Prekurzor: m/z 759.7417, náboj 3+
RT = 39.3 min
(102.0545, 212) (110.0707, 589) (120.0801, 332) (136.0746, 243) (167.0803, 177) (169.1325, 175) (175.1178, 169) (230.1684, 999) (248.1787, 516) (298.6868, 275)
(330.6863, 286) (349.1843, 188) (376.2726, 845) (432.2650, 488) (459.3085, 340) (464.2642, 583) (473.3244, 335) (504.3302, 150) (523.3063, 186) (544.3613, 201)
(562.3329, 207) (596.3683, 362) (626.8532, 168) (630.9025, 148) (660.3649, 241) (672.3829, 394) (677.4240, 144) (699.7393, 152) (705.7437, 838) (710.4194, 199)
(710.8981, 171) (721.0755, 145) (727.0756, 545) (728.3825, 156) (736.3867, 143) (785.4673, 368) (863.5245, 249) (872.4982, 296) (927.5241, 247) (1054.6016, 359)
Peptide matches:
* [TMT6plex]-ASIGNISLS[Phospho]PTPAVHM[Oxidation]K[TMT6plex] [0.70]
* [TMT6plex]-ASIGNISLSPT[Phospho]PAVHM[Oxidation]K[TMT6plex] [0.25]
The doubt is over which residue is modified.
Source protein: F-BAR domain only protein 2 (fcho2, Q502I9)
Measured neutral mass: 2276.203 Da
Ions assigned, assuming the first:
(102.0545, 212)[?] (110.0707, 589)[immonium H] (120.0801, 332)[?] (136.0746, 243)[?] (167.0803, 177)[?] (169.1325, 175)[?] (175.1178, 169)[?] (230.1684, 999)[cleaved tag] (248.1787, 516)[?] (298.6868, 275)[y3-CH4SO++]
(330.6863, 286)[y3++] (349.1843, 188)[?] (376.2726, 845)[y1+] (432.2650, 488)[y6-CH4SO++] (459.3085, 340)[y2-CH4SO+] (464.2642, 583)[y6++] (473.3244, 335)[a3+] (504.3302, 150)[?] (523.3063, 186)[y2+] (544.3613, 201)[?]
(562.3329, 207)[?] (596.3683, 362)[y3-CH4SO+] (626.8532, 168)[?] (630.9025, 148)[?] (660.3649, 241)[y3+] (672.3829, 394)[b5+] (677.4240, 144)[?] (699.7393, 152)[?] (705.7437, 838)[?] (710.4194, 199)[?]
(710.8981, 171)[?] (721.0755, 145)[?] (727.0756, 545)[precursor-H3PO4+++] (728.3825, 156)[?] (736.3867, 143)[?] (785.4673, 368)[b6+] (863.5245, 249)[y6-CH4SO+] (872.4982, 296)[b7+] (927.5241, 247)[y6+] (1054.6016, 359)[b9-H3PO4+]

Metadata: Organism(s): Danio rerio. Conditions of this sample: material: liver; extract: IMAC phosphopeptide enrichment; tmt mix: wild type and elovl6 knockout livers. The digest was prepared with trypsin. Measured on Q Exactive Plus (HCD).